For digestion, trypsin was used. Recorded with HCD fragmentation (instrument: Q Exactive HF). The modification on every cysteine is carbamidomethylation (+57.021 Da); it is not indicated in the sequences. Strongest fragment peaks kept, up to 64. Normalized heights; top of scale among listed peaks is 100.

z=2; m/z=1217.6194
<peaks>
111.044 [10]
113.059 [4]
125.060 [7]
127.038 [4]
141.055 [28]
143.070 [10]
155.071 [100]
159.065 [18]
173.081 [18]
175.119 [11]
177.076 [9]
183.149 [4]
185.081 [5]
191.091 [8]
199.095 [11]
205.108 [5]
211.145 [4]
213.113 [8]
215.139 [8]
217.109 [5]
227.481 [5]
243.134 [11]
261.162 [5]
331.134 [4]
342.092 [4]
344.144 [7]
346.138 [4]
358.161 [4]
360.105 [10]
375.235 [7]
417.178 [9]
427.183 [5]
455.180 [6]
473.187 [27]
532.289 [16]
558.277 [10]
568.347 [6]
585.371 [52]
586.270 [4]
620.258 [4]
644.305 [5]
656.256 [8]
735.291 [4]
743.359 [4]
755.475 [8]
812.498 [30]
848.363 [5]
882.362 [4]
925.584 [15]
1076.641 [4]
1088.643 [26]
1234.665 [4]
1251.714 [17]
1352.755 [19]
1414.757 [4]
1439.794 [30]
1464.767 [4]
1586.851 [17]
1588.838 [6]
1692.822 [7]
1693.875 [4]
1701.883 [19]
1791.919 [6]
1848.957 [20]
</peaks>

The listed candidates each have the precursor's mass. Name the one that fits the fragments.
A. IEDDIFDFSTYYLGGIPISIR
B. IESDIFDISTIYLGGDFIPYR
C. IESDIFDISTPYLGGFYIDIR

A, i.e. IEDDIFDFSTYYLGGIPISIR.

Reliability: 0.99
Assignments: [(175.119, "y(1)"), (183.149, "int(IP-CO)"), (211.145, "int(IP)"), (215.139, "a(2)"), (243.134, "b(2)"), (342.092, "int(EDD-H2O)"), (344.144, "int(DDI)"), (358.161, "b(3)"), (360.105, "int(EDD)"), (375.235, "y(3)"), (455.180, "b(4)-H2O"), (473.187, "b(4)"), (558.277, "a(5)"), (568.347, "y(5)-NH3"), (585.371, "y(5)"), (586.270, "b(5)"), (755.475, "y(7)"), (812.498, "y(8)"), (848.363, "b(7)"), (925.584, "y(9)"), (1088.643, "y(10)"), (1251.714, "y(11)"), (1352.755, "y(12)"), (1439.794, "y(13)"), (1586.851, "y(14)"), (1701.883, "y(15)"), (1848.957, "y(16)")]